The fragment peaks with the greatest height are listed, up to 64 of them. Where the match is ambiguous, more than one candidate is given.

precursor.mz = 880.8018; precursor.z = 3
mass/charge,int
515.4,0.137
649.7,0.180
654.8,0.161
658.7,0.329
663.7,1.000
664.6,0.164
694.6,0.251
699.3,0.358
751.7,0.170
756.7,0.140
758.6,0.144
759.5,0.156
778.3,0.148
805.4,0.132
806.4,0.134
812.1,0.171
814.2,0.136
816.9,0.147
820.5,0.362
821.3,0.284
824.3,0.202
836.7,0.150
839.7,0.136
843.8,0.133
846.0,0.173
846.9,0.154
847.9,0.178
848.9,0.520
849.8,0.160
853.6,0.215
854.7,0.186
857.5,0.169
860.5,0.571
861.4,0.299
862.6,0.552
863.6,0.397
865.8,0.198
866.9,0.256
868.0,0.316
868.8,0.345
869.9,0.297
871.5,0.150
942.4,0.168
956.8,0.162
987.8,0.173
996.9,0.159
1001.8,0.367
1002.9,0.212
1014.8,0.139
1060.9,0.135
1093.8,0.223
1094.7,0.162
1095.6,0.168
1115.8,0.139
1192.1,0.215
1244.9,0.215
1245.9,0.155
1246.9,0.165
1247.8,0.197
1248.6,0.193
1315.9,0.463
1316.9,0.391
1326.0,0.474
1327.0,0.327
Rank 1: FPLREELETEAPNINESAVQLIK (prob. 0.90)
Elemental formula: C117H190N30O39 | Precursor mass error: +1.1 ppm | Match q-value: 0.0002 | Measured neutral mass: 2639.384 Da
Identified fragments: y7 (758.6); y9 +NE (1001.8); y12 +PNI (1326.0); y12++ (663.7); y13++ +A (699.3); y15++ +TE (814.2); b8 (1014.8); b9 +T (1115.8); b10 +E (1244.9); b11 +A (1315.9); b11++ (658.7); b14++ +PNI (820.5); b16++ +NE (942.4); b11-H2O++ (649.7); y9 isotope (1002.9); b10 isotope (1245.9); b11 isotope (1316.9); y12 isotope (1327.0)

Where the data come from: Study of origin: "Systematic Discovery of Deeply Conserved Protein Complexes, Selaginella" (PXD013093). organism=Selaginella moellendorffii. Experimental condition: run type: fraction series; material: green tissue; extract: native protein extract, size exclusion chromatography; fraction: SEC fraction 04. Protease for the digest: trypsin. MS/MS acquired on Orbitrap Fusion Lumos. The fragment scans are low resolution (about ±0.5 m/z).